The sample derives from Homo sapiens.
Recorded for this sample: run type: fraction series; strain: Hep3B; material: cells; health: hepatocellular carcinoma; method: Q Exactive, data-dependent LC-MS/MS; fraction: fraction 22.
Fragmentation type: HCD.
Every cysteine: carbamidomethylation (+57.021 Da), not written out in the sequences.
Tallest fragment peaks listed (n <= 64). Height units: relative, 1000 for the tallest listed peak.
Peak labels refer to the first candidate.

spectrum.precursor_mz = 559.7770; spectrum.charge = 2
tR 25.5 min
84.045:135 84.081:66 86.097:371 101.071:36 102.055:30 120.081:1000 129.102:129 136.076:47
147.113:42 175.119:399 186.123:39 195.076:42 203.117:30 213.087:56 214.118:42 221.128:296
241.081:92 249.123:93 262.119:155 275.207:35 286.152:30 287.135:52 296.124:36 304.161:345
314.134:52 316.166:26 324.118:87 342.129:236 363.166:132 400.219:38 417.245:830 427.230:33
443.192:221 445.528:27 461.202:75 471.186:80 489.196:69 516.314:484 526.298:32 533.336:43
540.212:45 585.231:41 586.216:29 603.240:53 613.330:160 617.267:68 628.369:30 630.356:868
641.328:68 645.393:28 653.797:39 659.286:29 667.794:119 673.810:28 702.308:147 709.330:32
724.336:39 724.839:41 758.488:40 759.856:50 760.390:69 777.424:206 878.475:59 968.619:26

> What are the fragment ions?
a1 84.05; immonium L/I 86.10; immonium Q 101.07; immonium E 102.06; immonium F 120.08; y1 175.12; int(NV-CO) 186.12; a2 213.09; int(NV) 214.12; int(TF-CO) 221.13; b2 241.08; int(TF) 249.12; int(FN) 262.12; y2-H2O 286.15; y2-NH3 287.14; y2 304.16; a3 314.13; b3-H2O 324.12; b3 342.13; int(TFN) 363.17; y3-NH3 400.22; y3 417.25; a4 461.20; b4-H2O 471.19; b4 489.20; y4 516.31; b5-H2O 585.23; b5-NH3 586.22; b5 603.24; y5-NH3 613.33; y5 630.36; b6 702.31; y6 777.42; y7 878.48

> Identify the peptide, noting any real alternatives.
(-17.03)-QETFNVIER (secure, 99%)

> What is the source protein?
Delta(3,5)-Delta(2,4)-dienoyl-CoA isomerase, mitochondrial (ECH1, Q13011), residues 150 to 158.

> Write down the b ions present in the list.
b2, b3, b4, b5 and b6.